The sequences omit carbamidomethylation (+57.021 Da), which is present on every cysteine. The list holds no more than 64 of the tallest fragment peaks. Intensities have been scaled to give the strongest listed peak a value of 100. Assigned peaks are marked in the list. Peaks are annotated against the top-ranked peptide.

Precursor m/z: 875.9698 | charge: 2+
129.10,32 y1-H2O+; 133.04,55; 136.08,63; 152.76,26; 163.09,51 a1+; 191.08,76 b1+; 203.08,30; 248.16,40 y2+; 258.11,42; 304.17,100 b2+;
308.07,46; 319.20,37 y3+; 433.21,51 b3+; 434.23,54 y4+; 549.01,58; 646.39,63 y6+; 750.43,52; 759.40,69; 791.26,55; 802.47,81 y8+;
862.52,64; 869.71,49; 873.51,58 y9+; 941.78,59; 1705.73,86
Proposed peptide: [Carbamyl]-FLEGTSSIAGVLVDATK, probable
Calculated monoisotopic mass: 1749.9149 Da
Cleavages seen: 9 of 16
Order not fixed by the main ion series: G4-I8, G10-V11, L12-V13, T16-K17

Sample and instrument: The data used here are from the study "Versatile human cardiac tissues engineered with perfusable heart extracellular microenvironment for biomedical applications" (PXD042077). Biological source: Sus scrofa domesticus. Conditions of this sample: material: decellularized heart extracellular matrix hydrogel. The digestion used trypsin. Acquisition: HCD on Q Exactive HF.